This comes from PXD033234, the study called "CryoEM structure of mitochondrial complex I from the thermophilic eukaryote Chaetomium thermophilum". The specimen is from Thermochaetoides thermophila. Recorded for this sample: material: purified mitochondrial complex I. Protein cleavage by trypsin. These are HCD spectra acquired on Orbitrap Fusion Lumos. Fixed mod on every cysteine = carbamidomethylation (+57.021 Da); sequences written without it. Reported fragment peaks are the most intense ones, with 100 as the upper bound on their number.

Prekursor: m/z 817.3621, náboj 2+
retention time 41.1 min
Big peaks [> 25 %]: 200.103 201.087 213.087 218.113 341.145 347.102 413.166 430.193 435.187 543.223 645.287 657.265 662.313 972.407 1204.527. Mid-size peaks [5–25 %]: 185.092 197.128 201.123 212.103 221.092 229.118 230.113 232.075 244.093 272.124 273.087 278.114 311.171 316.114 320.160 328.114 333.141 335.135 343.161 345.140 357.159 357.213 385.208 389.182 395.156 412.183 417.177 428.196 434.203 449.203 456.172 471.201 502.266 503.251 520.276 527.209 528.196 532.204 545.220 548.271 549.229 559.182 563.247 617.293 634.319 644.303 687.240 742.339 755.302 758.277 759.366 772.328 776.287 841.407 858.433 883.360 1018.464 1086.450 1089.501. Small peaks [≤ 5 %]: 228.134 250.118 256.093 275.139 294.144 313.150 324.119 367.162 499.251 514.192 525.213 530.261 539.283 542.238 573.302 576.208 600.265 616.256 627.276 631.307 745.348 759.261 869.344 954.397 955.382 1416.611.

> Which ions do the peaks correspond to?
218.113 is y2 +QA; 333.141 is y3 +D; 430.193 is y4 +P; 545.220 is y5 +D; 616.256 is y6 +A; 776.287 is y7 +C; 972.407 is y9 +PV; 1086.450 is y10 +N; 221.092 is b2 +YG; 320.160 is b3 +V; 435.187 is b4 +D; 548.271 is b5 +I; 662.313 is b6 +N; 759.366 is b7 +P; 858.433 is b8 +V; 1018.464 is b9 +C; 1089.501 is b10 +A; 1204.527 is b11 +D; 1416.611 is b13 +PD; 200.103 is y2-H2O; 201.087 is y2-NH3; 316.114 is y3-NH3; 412.183 is y4-H2O; 413.166 is y4-NH3; 527.209 is y5-H2O; 528.196 is y5-NH3; 758.277 is y7-H2O; 759.261 is y7-NH3; 954.397 is y9-H2O; 955.382 is y9-NH3; 417.177 is b4-H2O; 530.261 is b5-H2O; 644.303 is b6-H2O; 645.287 is b6-NH3; 742.339 is b7-NH3; 841.407 is b8-NH3; 520.276 is a5; 634.319 is a6; 185.092 is int(DP-CO); 197.128 is int(PV); 201.123 is int(DI-CO); 212.103 is int(NP); 213.087 is int(DP); 228.134 is int(IN); 229.118 is int(DI); 232.075 is int(CA); 244.093 is int(DQ); 272.124 is int(GVD); 311.171 is int(NPV); 328.114 is int(DPD); 341.145 is int(PDQ); 343.161 is int(DIN); 347.102 is int(CAD); 357.159 is int(PVC); 385.208 is int(GVDI); 428.196 is int(PVCA); 456.172 is int(DPDQ); 471.201 is int(NPVC); 543.223 is int(PVCAD)

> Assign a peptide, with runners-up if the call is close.
1) YGVDINPVCADPDQA	secure